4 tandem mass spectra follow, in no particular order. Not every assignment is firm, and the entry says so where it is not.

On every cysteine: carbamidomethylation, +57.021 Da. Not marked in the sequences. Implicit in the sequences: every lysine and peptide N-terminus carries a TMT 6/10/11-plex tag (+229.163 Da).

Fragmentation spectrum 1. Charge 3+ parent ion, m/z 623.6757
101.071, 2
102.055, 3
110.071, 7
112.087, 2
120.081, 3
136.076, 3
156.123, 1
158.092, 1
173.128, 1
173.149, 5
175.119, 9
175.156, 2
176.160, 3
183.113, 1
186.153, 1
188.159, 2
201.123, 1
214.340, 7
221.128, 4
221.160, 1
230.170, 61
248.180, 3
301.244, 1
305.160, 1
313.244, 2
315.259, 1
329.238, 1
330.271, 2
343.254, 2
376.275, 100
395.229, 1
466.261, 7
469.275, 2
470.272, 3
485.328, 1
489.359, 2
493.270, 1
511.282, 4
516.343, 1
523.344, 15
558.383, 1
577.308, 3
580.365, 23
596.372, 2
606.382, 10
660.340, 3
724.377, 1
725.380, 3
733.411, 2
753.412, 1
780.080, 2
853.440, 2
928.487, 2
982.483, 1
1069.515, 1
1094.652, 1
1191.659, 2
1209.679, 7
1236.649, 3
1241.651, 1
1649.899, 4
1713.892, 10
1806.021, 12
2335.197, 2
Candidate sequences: {"VSEDDRNSFTLK": "65%"}
Matched peaks: [(102.055, "E immonium"), (112.087, "R-17 immonium"), (120.081, "F immonium"), (230.170, "tag ion"), (301.244, "a1"), (329.238, "b1"), (376.275, "y1"), (489.359, "y2"), (660.340, "b4"), (1094.652, "y7"), (1191.659, "y8-18"), (1209.679, "y8")]

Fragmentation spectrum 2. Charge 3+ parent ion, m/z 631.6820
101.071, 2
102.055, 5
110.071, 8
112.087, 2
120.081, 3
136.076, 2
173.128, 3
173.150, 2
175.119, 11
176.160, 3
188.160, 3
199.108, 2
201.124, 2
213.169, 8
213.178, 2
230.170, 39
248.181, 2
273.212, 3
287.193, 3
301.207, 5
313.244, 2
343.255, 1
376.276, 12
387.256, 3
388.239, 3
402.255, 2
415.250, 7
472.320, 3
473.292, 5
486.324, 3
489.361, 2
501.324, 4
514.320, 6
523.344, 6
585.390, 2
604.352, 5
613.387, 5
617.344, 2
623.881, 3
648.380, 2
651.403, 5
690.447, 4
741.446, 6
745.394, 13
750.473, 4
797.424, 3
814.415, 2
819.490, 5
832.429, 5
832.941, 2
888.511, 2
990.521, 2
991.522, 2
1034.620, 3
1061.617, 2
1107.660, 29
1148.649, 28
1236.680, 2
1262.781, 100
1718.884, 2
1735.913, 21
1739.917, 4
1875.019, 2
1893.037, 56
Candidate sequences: {"ASLEN(+0.98)SLEETKGR": "99%"}
Matched peaks: [(102.055, "E immonium"), (112.087, "R-17 immonium"), (175.119, "y1"), (230.170, "tag ion"), (273.212, "a1"), (301.207, "b1"), (388.239, "b2"), (501.324, "b3"), (690.447, "y4"), (745.394, "b5"), (814.415, "b6-18"), (819.490, "y5"), (832.429, "b6"), (1061.617, "y7"), (1148.649, "y8"), (1893.037, "prec")]

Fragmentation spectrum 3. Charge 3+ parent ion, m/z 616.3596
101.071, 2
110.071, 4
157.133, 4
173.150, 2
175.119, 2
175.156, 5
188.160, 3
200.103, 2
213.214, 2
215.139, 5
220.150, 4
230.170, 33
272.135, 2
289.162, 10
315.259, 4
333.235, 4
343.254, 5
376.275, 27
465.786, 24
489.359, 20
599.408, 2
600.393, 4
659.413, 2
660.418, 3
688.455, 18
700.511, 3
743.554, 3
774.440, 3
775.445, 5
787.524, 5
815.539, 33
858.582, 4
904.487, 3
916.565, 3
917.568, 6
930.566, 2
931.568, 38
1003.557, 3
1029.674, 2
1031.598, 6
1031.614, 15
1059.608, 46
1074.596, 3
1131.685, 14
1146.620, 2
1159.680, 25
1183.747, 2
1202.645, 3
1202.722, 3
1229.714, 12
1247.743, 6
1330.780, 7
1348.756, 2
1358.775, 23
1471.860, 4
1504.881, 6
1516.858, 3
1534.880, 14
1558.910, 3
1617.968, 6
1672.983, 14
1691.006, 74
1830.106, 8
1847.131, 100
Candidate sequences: unidentified

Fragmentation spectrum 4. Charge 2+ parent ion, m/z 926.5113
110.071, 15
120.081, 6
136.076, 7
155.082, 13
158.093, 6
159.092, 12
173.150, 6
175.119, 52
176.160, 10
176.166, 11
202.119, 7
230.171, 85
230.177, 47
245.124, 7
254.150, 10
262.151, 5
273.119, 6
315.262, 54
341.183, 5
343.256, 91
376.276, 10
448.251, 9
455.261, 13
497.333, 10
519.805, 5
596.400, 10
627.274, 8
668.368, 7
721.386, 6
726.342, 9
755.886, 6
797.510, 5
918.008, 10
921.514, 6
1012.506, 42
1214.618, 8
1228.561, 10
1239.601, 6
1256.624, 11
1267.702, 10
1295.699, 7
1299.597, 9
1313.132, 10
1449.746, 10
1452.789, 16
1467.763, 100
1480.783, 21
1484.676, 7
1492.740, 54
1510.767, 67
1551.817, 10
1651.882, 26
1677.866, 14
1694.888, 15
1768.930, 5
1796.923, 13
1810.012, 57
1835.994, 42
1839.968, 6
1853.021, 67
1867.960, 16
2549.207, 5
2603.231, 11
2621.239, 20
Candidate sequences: {"LPGVSRSGFSSVSVSR at M+1": "90%"}
Matched peaks: [(120.081, "F immonium"), (158.093, "y1-17"), (175.119, "y1"), (230.171, "tag ion"), (245.124, "y2-17"), (254.150, "PGV internal"), (262.151, "y2"), (315.262, "a1"), (341.183, "PGVS internal"), (343.256, "b1"), (448.251, "y4"), (497.333, "b3"), (596.400, "b4"), (721.386, "y7"), (1012.506, "y10")]

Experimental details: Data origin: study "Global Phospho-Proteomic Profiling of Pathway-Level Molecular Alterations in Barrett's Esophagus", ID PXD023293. Biological source: Homo sapiens. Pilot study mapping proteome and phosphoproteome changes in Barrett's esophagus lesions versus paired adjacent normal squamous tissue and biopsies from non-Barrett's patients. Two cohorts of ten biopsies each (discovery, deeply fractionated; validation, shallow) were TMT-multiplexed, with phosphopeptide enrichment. Proteolysis: trypsin. The data come from Q Exactive HF-X. Multiply charged fragments may be listed at their singly charged m/z, since the data were charge-deconvoluted.